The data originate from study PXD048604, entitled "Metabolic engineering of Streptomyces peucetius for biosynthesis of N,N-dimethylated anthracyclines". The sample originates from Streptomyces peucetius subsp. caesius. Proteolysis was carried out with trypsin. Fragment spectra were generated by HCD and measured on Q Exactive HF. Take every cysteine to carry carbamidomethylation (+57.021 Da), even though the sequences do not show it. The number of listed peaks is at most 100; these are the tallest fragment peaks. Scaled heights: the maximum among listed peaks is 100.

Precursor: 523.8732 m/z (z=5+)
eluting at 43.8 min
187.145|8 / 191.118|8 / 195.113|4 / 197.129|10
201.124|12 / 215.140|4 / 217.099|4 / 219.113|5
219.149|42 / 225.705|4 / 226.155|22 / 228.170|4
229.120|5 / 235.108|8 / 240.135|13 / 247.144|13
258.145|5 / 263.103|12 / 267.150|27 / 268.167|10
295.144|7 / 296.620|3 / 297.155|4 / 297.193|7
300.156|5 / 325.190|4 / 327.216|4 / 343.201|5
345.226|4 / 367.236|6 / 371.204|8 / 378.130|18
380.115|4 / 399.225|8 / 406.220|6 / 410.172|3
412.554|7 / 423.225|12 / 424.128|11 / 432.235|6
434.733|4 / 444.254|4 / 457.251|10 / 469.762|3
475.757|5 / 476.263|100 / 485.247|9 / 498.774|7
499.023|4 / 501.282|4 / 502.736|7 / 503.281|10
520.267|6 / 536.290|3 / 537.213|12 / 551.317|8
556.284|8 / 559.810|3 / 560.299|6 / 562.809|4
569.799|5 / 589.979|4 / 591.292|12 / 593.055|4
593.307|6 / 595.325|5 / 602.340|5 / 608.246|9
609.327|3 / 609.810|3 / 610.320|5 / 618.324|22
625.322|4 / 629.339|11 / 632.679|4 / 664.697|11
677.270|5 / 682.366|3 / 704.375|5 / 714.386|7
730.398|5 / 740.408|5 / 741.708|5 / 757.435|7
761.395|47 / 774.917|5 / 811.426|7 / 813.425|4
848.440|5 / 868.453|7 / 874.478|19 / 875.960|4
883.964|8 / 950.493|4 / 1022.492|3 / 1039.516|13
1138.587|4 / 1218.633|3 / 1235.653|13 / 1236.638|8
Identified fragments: 423.225 = y3; 551.317 = y4; 714.386 = y5; 811.426 = y6; 406.220 = y6++; 868.453 = y7; 434.733 = y7++; 1039.516 = y9; 520.267 = y9++; 1138.587 = y10; 569.799 = y10++; 1235.653 = y11; 618.324 = y11++; 412.554 = y11+++; 682.366 = y12++; 774.917 = y14++; 848.440 = y15++; 883.964 = y16++; 664.697 = y18+++; 247.144 = b2; 258.145 = y2-H2O; 1022.492 = y9-NH3; 1218.633 = y11-NH3; 609.327 = y11-H2O++; 609.810 = y11-NH3++; 219.149 = a2; 297.193 = internal PKA; 378.130 = internal FDD; 410.172 = internal FFD; 501.282 = internal PKAFG; 629.339 = internal PKAFGQ
Proposed peptide: VFFDDPKAFGQKPVGNGPYKFEK
Confidence: 0.99
Also possible: nothing close
Modifications: none
Bond coverage: 14 of 22
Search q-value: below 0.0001